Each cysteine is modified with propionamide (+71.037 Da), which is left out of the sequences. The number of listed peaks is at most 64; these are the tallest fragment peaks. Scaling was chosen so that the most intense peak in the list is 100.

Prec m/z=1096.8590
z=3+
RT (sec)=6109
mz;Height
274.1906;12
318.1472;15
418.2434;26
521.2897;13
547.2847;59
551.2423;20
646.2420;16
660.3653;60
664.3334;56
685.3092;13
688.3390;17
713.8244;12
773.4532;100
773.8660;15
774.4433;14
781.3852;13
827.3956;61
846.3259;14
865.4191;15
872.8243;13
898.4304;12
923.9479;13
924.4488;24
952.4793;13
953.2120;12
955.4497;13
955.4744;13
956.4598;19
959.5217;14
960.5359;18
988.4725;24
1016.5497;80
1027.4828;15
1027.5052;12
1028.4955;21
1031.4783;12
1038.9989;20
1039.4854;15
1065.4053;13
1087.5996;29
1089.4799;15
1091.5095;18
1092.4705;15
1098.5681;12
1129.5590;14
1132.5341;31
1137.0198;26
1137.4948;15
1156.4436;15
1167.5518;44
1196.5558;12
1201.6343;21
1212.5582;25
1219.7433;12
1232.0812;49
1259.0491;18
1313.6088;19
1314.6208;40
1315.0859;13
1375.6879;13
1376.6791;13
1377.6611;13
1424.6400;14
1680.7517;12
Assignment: ATYSQLYQAWTEGLDWCNAGWLLEGSVR 0.99
Formula: C149H214N38O45S; Monoisotopic mass: 3287.5346 Da; Mass error: +6.3 ppm; Backbone bonds with an ion: 19 of 27; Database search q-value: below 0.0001; Protein: Hyaluronan and proteoglycan link protein 2 (HAPLN2, Q9GZV7); Residues: 178-205; Protein's organism: Homo sapiens; Neutral mass: 3287.555 Da; Cleavage: one end was not made by the enzyme
Annotation:
y7	773.4532
y9	1016.5497
b7	827.3956
y6	660.3653
y5	547.2847
b6	664.3334
y20^2+	1167.5518
y10	1087.5996
y4	418.2434
b10	1212.5582
y17^2+	988.4725
y16^2+ iso1	924.4488
y11	1201.6343
y18^2+	1038.9989
b5	551.2423
b11	1313.6088
y12^2+	688.3390
b3-18	318.1472
y26^3+	1039.4854
y8	959.5217
b12-18	1424.6400
y16^2+	923.9479
b8	955.4497
y13^2+	781.3852
y12	1375.6879
y2	274.1906

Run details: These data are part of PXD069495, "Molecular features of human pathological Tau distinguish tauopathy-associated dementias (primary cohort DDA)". The sample analysed here came from Homo sapiens. Sample conditions: material: cerebral cortex; clinical group: Alzheimer disease; extract: sarkosyl-insoluble fraction. Digestion protease: trypsin. Which instrument? timsTOF Pro.